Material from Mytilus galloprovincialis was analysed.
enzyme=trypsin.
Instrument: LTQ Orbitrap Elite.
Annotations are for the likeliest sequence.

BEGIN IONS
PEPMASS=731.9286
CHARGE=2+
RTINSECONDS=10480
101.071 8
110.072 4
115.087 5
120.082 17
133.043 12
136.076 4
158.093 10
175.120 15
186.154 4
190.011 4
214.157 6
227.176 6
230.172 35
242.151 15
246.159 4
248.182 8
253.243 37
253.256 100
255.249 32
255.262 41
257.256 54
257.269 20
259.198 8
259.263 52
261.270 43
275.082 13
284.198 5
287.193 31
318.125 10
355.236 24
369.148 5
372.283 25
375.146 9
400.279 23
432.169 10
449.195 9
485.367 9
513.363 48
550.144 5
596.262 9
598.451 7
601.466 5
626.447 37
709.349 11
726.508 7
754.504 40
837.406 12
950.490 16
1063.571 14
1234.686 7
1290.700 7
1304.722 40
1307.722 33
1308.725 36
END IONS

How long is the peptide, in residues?
Its length is 11 residues.

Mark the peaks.
175.120 = y1+, 449.195 = y4+, 596.262 = y5+, 709.349 = y6+, 837.406 = y7+, 950.490 = y8+, 1063.571 = y9+, 287.193 = b1+, 400.279 = b2+, 513.363 = b3+, 626.447 = b4+, 754.504 = b5+, 158.093 = y1-NH3+, 318.125 = y2-NH3+, 375.146 = y3-NH3+, 432.169 = y4-NH3+, 259.198 = a1+, 372.283 = a2+, 485.367 = a3+, 598.451 = a4+, 726.508 = a5+, 275.082 = int(GGC[+57.0215]), 355.236 = int(LLQ), 101.071 = imm(Q), 120.082 = imm(F), 133.043 = imm(C(cam)), 230.172 = cleaved tag

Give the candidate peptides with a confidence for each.
#1 [+229.1629]-GILLQLFGGC[+57.0215]R	99%

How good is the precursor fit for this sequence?
The m/z calculates to 731.9237, so the error is +6.7 ppm.

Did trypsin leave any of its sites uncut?
None present.